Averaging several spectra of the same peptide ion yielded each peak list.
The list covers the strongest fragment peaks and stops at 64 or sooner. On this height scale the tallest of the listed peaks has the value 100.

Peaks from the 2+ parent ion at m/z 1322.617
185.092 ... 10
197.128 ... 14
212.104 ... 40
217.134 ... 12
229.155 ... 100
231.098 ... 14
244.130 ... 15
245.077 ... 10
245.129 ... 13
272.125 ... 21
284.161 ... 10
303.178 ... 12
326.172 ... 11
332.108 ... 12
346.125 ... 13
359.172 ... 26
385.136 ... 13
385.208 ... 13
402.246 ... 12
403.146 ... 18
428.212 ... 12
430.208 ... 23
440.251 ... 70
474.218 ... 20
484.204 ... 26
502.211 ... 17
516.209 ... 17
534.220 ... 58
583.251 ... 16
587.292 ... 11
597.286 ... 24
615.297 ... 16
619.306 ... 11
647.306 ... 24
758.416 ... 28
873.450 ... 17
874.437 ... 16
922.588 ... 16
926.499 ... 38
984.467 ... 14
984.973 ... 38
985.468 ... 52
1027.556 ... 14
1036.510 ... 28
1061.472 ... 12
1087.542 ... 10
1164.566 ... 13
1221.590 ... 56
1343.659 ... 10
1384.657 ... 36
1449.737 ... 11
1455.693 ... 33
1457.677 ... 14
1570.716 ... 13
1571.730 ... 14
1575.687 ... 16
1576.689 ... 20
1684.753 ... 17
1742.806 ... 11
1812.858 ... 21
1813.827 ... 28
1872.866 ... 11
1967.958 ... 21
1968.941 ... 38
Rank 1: GDKFDVAVGANDAYGQYDENLVQR
How sure: almost certain, 99%
Modified residues: none
Calculated monoisotopic mass: 2643.2201 Da
Share of listed intensity explained: 22%
Bonds covered: 11 of 23
Species: Escherichia coli
Order not shown by the fragments: G1-A10, E19-L21, Q23-R24
Assigned peaks: y(2) at 303.178, int. DVAV at 385.208, y(3) at 402.246, b(4)-H2O at 430.208, y(6) at 758.416, y(7) at 873.450, y(8) at 1036.510, y(9) at 1164.566, y(10) at 1221.590, y(11) at 1384.657, y(12) at 1455.693, y(13) at 1570.716, y(13) isotope at 1571.730, y(14) at 1684.753

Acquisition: This sample is of Escherichia coli origin. Fragmented using HCD.